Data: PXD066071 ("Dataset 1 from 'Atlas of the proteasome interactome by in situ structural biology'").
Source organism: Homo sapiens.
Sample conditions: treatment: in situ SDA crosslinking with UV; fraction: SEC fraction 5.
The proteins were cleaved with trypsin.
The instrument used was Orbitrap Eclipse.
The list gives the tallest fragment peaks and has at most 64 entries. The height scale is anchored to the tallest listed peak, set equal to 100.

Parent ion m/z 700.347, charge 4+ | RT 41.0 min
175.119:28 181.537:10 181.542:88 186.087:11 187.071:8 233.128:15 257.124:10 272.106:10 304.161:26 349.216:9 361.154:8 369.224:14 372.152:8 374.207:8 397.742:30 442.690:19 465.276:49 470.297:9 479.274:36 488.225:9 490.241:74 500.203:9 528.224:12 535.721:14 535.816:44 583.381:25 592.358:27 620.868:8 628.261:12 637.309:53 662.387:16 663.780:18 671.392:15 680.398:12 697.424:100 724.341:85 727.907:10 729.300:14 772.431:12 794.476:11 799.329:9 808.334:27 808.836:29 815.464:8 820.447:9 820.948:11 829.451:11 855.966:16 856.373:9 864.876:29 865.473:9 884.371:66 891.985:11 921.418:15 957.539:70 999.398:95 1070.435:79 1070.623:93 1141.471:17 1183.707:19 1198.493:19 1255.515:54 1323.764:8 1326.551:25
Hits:
- KVIEINPYLLGTMAGGAADC(+57.02)SFWER (almost certain)
Formula: C125H192N32O37S2
Calculated mass: 2797.3568 Da
Intensity explained: 85%
Bonds covered: 21 of 24
From protein: Proteasome subunit beta type-5 (PSMB5, P28074)
Organism: Homo sapiens
Observed mass: 2797.359 Da
Labelled peaks: 175.119: y1 | 186.087: int. AGG | 187.071: int. AD | 257.124: int. AGGA | 304.161: y2 | 349.216: b6 2+ | 361.154: int. GTMA | 374.207: int. PYL | 397.742: b7 2+ | 442.690: y6 2+ | 470.297: b4 | 479.274: b8 2+ | 490.241: y3 | 500.203: y7 2+ | 535.721: y8 2+ | 535.816: b9 2+ | 583.381: b5 | 592.358: b10 2+ | 620.868: b11 2+ | 628.261: y11 2+ | 637.309: y4 | 662.387: b12-H2O 2+ | 663.780: y12 2+ | 671.392: b12 2+ | 680.398: b6-NH3 | 697.424: b6 | 724.341: y5 | 727.907: b13-H2O 2+ | 729.300: y13 2+ | 772.431: b14 2+ | 794.476: b7 | 799.329: y15-H2O 2+ | 808.334: y15 2+ | 808.836: y15 2+ isotope | 820.447: b16-H2O 2+ | 820.948: b16-H2O 2+ isotope | 829.451: b16 2+ | 855.966: b17-H2O 2+ | 864.876: y16 2+ | 884.371: y6 | 921.418: y17 2+ | 957.539: b8 | 999.398: y7 | 1070.435: y8 | 1070.623: b9 | 1141.471: y9 | 1183.707: b10 | 1198.493: y10 | 1255.515: y11 | 1323.764: b12-H2O | 1326.551: y12